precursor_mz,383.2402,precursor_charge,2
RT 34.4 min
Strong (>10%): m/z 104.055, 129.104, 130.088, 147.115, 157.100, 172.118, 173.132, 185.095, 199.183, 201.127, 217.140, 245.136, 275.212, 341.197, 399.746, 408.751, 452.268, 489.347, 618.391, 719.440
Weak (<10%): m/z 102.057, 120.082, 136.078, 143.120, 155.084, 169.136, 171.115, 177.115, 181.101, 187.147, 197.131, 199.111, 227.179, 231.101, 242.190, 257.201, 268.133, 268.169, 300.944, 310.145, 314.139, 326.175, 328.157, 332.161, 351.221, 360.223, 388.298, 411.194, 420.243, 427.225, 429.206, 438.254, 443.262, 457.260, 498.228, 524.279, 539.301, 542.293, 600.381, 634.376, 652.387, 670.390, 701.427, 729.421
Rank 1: ILTPHGK [fair, 80%]; other [speculative, 20%]
Precursor neutral mass: 764.466 Da
Ion assignments:
147.115,y1
341.197,y3
438.254,y4
539.301,y5
652.387,y6
227.179,b2
129.104,y1-H2O
130.088,y1-NH3
420.243,y4-H2O
634.376,y6-H2O
199.183,a2

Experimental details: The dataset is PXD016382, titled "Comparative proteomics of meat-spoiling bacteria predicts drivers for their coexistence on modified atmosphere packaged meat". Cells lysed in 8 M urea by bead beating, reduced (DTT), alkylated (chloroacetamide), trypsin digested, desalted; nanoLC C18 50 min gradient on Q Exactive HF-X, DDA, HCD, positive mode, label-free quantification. The sample: material: bacterial cells; medium: meat simulation medium; time: exponential growth phase. The peptides come from proteins digested with trypsin. Note that the data were acquired on Q Exactive HF-X with HCD fragmentation.